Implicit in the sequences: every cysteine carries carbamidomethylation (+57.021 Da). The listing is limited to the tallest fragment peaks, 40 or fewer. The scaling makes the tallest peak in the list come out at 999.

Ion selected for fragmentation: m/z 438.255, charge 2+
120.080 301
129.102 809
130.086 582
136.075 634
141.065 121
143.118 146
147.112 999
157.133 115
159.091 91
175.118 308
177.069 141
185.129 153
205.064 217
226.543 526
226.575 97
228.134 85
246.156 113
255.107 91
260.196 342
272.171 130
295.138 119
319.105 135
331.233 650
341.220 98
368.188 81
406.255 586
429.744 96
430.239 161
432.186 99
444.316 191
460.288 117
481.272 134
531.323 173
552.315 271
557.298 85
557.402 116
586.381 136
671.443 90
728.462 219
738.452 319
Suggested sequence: M(ox)GNLIALK (almost certain, 99%)
Share of listed intensity explained: 61%
Stretches of unproven order: none
Fragment assignments:
147.112,y1
260.196,y2
331.233,y3
444.316,y4
557.402,y5
671.443,y6
728.462,y7
205.064,b2
319.105,b3
432.186,b4
129.102,y1-H2O
130.086,y1-NH3
141.065,b2-CH4SO
255.107,b3-CH4SO
481.272,b5-CH4SO
552.315,b6-CH4SO
177.069,a2
406.255,prec-CH4SO²⁺
429.744,prec-NH3²⁺
341.220,internal NLI

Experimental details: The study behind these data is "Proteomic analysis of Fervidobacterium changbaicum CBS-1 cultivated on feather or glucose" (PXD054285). The sample was prepared from Fervidobacterium changbaicum. The sample: strain: CBS-1; genome: CP026721. enzyme=trypsin. Instrument of acquisition: Orbitrap Exploris 480.